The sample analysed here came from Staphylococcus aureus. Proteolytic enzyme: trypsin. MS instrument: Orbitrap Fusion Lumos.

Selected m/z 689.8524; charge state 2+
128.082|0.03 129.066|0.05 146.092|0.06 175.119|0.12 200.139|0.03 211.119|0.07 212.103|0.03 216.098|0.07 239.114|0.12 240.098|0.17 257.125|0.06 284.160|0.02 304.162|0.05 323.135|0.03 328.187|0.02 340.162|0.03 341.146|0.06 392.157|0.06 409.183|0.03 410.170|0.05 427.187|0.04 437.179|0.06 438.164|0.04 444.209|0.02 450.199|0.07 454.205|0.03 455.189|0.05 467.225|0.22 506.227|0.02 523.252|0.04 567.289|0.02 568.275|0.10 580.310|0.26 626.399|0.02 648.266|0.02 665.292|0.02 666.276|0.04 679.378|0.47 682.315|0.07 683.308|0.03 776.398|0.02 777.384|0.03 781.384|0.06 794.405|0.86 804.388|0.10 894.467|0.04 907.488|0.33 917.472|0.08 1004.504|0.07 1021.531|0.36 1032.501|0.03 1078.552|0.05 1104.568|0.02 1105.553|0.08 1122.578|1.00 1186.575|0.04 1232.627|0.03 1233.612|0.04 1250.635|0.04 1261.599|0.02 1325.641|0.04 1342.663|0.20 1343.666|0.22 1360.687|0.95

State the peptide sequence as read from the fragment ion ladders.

The neutral mass is 1377.690 Da for the 2+ precursor at m/z 689.8524.

y-ion ladder, read starting at the C-terminus, from H2O plus a proton (19.018):
y1 175.119: +156.101 = R
y2 304.162: +129.043 = E
y3 467.225: +163.063 = Y
y4 580.310: +113.085 = L/I
y5 679.378: +99.068 = V
y6 794.405: +115.027 = D
y7 907.488: +113.083 = L/I
y8 1021.531: +114.043 = N
y9 1122.578: +101.047 = T
y10 1250.635: +128.057 = Q
The gap from the last y ion to the whole peptide (MH+) is 128.06, which corresponds to Q

The assignment is QQTNIDVIYER, and calculation gives its mass as 1377.689 Da. Note that the steps do not separate L from I.

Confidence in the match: 0.99
Fragment assignments:
ion	m/z
y1	175.119
y2	304.162
y3	467.225
y4	580.310
y5	679.378
y6	794.405
y7	907.488
y8	1021.531
y9	1122.578
y10	1250.635
b2	257.125
y3-NH3	450.199
y6-H2O	776.398
y6-NH3	777.384
y8-NH3	1004.504
y9-H2O	1104.568
y9-NH3	1105.553
y10-H2O	1232.627
y10-NH3	1233.612
b2-H2O	239.114
b2-NH3	240.098
b3-H2O	340.162
b3-NH3	341.146
b4-H2O	454.205
b4-NH3	455.189
b5-H2O	567.289
b5-NH3	568.275
b6-H2O	682.315
b7-H2O	781.384
b8-H2O	894.467
b10-H2O	1186.575
internal TN	216.098
internal IDV	328.187
internal TNID	444.209